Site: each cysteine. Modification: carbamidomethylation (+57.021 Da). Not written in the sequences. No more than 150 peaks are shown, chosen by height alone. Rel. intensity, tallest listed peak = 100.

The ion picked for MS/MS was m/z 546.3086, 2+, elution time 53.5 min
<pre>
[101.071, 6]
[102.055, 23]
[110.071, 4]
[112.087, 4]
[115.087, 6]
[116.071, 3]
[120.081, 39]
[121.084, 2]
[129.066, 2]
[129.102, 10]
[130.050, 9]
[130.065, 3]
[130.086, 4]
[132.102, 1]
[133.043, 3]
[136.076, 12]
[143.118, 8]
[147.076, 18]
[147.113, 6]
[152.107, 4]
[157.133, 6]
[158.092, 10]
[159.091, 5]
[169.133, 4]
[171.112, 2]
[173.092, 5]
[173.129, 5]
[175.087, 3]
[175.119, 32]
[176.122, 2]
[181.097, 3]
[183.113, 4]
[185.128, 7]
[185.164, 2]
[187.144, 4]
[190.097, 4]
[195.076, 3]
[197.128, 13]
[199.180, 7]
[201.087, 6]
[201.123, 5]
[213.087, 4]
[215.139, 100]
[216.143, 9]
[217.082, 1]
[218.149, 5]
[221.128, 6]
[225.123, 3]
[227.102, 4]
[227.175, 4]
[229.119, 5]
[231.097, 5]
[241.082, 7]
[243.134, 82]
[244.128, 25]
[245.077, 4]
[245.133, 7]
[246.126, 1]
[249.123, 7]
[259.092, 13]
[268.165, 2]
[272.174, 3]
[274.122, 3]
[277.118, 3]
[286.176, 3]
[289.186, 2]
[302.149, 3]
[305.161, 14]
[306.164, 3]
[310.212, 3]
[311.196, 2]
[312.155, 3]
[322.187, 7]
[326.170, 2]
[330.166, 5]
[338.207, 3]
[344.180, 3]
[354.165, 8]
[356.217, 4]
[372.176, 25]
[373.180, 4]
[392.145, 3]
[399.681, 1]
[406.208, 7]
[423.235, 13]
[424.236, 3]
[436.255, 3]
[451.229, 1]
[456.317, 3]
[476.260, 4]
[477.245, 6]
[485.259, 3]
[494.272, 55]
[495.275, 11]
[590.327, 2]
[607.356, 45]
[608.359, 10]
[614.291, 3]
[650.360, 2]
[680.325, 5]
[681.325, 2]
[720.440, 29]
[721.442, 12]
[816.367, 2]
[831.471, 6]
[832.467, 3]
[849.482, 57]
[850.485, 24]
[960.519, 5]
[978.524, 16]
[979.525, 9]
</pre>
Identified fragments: 175.119 is y1; 322.187 is y2; 423.235 is y3; 494.272 is y4; 607.356 is y5; 720.440 is y6; 849.482 is y7; 978.524 is y8; 243.134 is b2; 372.176 is b3; 485.259 is b4; 158.092 is y1-NH3; 305.161 is y2-NH3; 406.208 is y3-NH3; 476.260 is y4-H2O; 477.245 is y4-NH3; 590.327 is y5-NH3; 831.471 is y7-H2O; 960.519 is y8-H2O; 225.123 is b2-H2O; 354.165 is b3-H2O; 215.139 is a2; 344.180 is a3; 157.133 is int. IA-CO; 173.092 is int. AT; 185.128 is int. IA; 199.180 is int. LI-CO; 221.128 is int. TF-CO; 227.175 is int. LI; 231.097 is int. EE-CO; 241.082 is int. EE-H2O; 249.123 is int. TF; 259.092 is int. EE; 268.165 is int. IAT-H2O; 286.176 is int. IAT; 338.207 is int. ELI-H2O; 356.217 is int. ELI; 102.055 is imm(E); 112.087 is imm(R-NH3); 120.081 is imm(F); 121.084 is imm(F) isotope; 176.122 is y1 isotope; 216.143 is a2 isotope; 306.164 is y2-NH3 isotope; 373.180 is b3 isotope; 424.236 is y3 isotope; 495.275 is y4 isotope; 608.359 is y5 isotope; 721.442 is y6 isotope; 832.467 is y7-H2O isotope; 850.485 is y7 isotope; 979.525 is y8 isotope
Best candidate: LEELIATFR
Posterior probability: 0.99
Modified residues: none
Calculated mass: 1090.6023 Da
Error: +0.4 ppm
Intensity explained: 74%
Cleavages seen: 8 of 8
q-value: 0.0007
Measured neutral mass: 1090.603 Da
Cleavage: one end was not made by the enzyme

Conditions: Organism(s): Synechococcus elongatus PCC 7942 = FACHB-805. Recorded for this sample: strain: PCC 7942; material: isolated thylakoid membranes; genotype: wild type; medium: BG11; treatment: growth light (40 µmol photons m-2 s-1); time: 14 days. The peptides come from proteins digested with trypsin. The experiment used Q Exactive as its mass spectrometer.